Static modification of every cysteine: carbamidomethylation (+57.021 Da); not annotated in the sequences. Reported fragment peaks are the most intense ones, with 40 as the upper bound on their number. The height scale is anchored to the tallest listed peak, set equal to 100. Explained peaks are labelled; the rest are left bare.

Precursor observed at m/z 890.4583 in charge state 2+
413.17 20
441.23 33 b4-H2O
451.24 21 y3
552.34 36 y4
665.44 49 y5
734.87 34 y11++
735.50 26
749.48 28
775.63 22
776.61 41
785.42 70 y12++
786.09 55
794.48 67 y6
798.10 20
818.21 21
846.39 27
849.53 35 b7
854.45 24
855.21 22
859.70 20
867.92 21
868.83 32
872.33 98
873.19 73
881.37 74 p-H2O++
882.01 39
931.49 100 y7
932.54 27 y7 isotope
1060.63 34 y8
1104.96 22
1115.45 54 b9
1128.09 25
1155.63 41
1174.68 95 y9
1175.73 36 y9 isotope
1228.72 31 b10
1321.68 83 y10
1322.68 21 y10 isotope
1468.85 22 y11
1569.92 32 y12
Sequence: [+26.0157]-ALTFFNEHELTYLR
Probability: 80%
Other candidates: other (20%)
Observed mass: 1778.902 Da

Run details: organism=Bacillus subtilis subsp. subtilis str. 168. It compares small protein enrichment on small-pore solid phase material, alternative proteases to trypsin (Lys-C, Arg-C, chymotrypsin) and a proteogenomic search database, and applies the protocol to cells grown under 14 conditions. Recorded for this sample: strain: 168 trp+; material: cells; extract: trypsin digest; method: LTQ Orbitrap Elite, CID. The sample was digested using trypsin. Which fragmentation method? CID. The fragment scans are low resolution (about ±0.5 m/z).